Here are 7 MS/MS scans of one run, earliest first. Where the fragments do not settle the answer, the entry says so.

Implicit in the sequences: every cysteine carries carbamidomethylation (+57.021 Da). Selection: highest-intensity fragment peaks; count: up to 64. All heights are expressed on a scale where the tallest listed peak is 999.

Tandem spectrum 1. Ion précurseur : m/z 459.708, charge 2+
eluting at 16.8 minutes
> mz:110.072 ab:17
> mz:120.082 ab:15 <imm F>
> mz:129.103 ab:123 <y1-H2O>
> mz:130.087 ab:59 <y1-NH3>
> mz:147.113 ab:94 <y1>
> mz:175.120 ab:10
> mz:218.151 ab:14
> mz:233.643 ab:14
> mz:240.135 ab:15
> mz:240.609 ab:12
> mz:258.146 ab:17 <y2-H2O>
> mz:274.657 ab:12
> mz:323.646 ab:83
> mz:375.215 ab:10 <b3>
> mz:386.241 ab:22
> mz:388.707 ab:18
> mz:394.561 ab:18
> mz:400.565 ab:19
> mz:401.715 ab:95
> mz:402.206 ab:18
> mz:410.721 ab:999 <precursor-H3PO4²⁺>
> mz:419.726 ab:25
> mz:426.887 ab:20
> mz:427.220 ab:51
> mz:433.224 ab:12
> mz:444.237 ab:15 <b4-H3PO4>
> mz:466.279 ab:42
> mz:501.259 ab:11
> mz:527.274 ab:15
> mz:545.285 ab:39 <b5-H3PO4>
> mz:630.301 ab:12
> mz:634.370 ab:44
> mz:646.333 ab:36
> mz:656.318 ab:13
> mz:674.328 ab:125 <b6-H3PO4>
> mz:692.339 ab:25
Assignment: RAFS(ph)TEK (likely); alternatively RAFST(ph)EK (long shot)
These differ only in where the modification sits.
Taxon: Homo sapiens

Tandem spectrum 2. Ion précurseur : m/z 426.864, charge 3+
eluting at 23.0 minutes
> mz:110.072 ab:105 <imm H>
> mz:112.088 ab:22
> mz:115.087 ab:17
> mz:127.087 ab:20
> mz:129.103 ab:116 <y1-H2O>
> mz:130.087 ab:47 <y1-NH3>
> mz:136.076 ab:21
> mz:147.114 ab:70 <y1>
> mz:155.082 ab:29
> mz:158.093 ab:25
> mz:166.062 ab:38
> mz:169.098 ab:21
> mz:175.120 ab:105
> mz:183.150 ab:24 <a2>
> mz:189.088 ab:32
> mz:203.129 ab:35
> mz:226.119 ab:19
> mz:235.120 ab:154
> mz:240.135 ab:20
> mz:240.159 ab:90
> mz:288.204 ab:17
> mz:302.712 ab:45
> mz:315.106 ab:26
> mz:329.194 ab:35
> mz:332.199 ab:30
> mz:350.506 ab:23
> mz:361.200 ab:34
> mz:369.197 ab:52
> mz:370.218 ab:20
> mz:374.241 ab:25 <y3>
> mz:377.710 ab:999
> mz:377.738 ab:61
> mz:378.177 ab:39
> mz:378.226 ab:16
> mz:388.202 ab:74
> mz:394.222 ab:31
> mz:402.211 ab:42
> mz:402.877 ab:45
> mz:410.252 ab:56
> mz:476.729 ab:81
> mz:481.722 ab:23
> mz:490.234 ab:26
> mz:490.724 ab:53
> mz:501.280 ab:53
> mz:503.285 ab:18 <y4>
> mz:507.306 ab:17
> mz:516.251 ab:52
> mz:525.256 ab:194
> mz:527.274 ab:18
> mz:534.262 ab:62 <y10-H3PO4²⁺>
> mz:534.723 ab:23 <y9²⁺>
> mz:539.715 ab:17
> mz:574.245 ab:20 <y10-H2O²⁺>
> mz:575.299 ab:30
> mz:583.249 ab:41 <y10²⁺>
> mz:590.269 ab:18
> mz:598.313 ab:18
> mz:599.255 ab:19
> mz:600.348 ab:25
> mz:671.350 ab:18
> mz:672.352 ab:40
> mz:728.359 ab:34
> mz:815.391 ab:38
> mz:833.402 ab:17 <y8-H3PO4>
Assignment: LPHSSS(ph)SENIK (long shot); alternatively LPHSSSS(ph)ENIK (long shot); alternatively LPHSS(ph)SSENIK (long shot); alternatively LPHS(ph)SSSENIK (long shot)
These differ only in where the modification sits.
Taxon: Homo sapiens

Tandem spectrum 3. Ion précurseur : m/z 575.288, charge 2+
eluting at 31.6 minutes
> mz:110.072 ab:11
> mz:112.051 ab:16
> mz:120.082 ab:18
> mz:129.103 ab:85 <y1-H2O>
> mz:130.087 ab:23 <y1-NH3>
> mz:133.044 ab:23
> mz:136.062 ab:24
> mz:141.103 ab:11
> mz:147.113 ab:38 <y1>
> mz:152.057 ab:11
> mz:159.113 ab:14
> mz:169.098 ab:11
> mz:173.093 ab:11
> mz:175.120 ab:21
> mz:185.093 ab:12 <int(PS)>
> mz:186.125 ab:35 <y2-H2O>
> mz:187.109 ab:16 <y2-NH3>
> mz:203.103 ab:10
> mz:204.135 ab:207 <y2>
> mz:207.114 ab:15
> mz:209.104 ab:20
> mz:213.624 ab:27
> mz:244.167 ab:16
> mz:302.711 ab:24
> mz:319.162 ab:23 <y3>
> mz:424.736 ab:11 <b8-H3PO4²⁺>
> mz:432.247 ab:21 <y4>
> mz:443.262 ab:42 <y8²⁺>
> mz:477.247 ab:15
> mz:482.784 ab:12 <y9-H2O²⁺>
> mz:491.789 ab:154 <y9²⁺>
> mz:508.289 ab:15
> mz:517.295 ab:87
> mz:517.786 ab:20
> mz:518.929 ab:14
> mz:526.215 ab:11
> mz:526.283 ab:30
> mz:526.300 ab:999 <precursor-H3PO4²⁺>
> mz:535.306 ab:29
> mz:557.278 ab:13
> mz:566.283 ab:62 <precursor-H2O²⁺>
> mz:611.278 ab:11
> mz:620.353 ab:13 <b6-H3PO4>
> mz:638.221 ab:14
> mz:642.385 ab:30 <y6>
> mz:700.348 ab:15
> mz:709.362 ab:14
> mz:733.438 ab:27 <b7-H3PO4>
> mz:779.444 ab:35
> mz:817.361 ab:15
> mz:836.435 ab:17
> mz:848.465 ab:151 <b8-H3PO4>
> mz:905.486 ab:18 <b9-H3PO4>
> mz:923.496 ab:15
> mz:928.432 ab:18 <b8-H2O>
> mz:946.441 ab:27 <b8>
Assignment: S(ph)PSRPILDGK (very likely)
Cleavages seen: 7 of 9
Taxon: Homo sapiens
Residues the ladder does not order: S3-R4, P5-I6

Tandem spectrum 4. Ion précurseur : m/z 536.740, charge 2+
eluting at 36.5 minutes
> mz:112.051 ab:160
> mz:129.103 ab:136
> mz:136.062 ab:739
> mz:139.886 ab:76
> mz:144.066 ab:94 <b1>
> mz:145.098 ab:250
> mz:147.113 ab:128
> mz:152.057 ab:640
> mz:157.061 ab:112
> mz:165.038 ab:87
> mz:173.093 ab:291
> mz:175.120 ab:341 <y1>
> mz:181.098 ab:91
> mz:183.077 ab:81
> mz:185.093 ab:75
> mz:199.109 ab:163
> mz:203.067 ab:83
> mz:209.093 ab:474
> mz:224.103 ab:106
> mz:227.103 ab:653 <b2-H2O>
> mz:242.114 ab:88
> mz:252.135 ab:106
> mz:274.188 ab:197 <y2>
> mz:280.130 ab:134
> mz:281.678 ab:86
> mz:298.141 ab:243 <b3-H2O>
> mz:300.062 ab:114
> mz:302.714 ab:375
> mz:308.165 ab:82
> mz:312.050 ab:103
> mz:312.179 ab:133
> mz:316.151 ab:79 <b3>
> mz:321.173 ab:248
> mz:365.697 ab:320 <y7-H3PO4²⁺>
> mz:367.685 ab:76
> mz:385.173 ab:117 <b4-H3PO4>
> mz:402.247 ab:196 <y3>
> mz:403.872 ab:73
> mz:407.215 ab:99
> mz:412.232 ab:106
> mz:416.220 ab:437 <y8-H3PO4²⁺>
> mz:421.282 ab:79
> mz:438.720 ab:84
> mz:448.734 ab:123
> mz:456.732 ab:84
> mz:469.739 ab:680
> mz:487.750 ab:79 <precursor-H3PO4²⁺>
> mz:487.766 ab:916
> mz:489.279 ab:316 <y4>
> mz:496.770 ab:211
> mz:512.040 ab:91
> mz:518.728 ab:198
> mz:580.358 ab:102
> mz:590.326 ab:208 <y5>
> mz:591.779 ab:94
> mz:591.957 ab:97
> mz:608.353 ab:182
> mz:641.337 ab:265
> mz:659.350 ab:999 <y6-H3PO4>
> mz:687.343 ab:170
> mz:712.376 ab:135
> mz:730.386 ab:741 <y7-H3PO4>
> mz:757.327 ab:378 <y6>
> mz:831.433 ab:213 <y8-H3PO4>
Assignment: (ac)-TTAS(ph)TSQVR (near certain)
Cleavages seen: 7 of 8
Taxon: Homo sapiens
Residues the ladder does not order: T2-A3

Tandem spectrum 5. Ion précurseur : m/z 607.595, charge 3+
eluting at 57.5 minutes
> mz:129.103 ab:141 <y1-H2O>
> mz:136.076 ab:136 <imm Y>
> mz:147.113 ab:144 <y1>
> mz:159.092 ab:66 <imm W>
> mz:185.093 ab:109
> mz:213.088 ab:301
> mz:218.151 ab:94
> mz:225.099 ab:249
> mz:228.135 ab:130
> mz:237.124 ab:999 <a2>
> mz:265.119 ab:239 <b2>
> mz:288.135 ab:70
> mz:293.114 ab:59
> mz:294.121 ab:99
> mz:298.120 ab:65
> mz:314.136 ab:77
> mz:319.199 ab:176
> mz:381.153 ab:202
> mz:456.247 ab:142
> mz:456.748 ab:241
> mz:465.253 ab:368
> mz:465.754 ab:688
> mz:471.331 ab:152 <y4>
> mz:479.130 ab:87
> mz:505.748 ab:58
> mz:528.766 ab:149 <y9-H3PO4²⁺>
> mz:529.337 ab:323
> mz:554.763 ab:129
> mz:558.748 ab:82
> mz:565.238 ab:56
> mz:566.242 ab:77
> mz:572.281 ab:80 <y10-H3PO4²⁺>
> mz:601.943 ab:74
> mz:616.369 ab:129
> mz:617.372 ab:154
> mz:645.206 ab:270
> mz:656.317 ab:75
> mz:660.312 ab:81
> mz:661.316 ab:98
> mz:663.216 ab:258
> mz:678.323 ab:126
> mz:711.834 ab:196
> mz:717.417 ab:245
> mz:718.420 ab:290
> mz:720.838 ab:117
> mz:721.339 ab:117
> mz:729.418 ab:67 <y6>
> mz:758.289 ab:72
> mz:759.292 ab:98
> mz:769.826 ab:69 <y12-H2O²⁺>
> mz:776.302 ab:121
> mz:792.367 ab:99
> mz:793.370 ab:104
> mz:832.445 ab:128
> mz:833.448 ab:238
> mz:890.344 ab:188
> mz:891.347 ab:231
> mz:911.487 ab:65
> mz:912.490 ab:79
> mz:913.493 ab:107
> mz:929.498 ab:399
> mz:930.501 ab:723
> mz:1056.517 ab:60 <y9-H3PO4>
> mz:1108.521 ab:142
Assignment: TYEWSS(ph)EEEEPVKK (very likely)
Cleavages seen: 4 of 13
Taxon: Homo sapiens
Residues the ladder does not order: T1-Y2, E3-E8, P11-K13

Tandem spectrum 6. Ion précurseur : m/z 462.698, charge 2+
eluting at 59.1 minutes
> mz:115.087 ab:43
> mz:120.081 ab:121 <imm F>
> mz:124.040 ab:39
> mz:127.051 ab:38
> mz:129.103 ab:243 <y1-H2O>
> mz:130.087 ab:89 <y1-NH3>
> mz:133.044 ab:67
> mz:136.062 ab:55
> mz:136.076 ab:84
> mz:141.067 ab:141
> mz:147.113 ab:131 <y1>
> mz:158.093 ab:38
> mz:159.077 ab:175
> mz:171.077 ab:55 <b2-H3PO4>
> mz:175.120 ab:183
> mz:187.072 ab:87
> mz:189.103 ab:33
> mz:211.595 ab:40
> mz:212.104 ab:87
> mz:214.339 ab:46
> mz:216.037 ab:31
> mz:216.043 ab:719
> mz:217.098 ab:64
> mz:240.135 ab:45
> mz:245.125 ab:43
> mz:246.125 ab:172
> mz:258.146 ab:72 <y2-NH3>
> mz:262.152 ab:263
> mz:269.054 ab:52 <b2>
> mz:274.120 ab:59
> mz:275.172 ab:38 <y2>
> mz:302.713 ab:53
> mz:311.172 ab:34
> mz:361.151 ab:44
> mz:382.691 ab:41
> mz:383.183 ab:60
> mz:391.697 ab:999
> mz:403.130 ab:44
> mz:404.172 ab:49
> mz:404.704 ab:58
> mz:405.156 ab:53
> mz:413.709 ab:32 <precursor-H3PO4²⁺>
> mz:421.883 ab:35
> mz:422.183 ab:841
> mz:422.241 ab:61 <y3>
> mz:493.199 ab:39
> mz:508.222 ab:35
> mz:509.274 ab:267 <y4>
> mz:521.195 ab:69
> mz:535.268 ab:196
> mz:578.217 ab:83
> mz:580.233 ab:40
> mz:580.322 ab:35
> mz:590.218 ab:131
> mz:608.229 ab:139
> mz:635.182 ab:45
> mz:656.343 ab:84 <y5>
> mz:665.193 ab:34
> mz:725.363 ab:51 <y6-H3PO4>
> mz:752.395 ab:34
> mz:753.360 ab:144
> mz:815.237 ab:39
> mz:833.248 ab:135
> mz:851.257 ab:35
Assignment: TS(ph)FSFQK (likely); alternatively T(ph)SFSFQK (long shot)
These differ only in where the modification sits.
Taxon: Homo sapiens

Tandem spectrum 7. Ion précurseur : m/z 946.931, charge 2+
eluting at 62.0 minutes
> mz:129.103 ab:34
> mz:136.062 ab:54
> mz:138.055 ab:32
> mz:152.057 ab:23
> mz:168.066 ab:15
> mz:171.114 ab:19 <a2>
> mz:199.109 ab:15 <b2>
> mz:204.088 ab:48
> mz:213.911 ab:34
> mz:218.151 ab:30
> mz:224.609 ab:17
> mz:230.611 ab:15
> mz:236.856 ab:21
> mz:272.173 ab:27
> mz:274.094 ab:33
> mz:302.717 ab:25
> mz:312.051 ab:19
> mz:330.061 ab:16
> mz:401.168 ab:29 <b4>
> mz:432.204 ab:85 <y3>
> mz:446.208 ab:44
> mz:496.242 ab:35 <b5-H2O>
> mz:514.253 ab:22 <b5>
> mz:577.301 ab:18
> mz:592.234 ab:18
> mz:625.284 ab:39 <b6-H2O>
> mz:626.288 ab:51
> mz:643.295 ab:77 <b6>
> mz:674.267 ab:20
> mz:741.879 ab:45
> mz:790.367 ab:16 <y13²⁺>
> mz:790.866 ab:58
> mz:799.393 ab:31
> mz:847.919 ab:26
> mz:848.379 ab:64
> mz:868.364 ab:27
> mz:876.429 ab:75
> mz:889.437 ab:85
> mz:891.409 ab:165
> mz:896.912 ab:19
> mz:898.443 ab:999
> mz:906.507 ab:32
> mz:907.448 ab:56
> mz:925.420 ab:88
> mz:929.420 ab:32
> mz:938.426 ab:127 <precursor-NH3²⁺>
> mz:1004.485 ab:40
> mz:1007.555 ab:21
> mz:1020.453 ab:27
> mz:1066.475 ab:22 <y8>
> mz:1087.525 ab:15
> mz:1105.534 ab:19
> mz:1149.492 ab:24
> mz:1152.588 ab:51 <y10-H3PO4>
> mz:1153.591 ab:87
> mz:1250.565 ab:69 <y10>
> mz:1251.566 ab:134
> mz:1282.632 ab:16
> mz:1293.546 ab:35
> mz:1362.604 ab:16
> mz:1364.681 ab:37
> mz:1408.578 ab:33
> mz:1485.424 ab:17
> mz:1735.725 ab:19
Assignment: TPDSLEPSPLKES(ph)PCR (very likely)
Cleavages seen: 7 of 15
Taxon: Homo sapiens
Residues the ladder does not order: T1-P2, P7-S8, P9-S13, P14-R16

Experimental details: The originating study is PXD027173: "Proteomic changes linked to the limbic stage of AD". organism=Homo sapiens. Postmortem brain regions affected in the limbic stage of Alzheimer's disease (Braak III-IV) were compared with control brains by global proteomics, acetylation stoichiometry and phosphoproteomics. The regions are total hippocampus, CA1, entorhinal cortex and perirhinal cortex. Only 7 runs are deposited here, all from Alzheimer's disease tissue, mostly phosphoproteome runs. Cryostat sections lysed in SDS/DTT, alkylated, ethanol precipitated; lysines chemically acetylated with NAS-d3 for global/acetylome, or Fe(III)-IMAC phosphopeptide enrichment; tryptic digestion; nanoLC C18 on Q Exactive HF-X, top20 or top15 DDA. Peptides were produced with trypsin as the protease. Note that fragmentation was by HCD.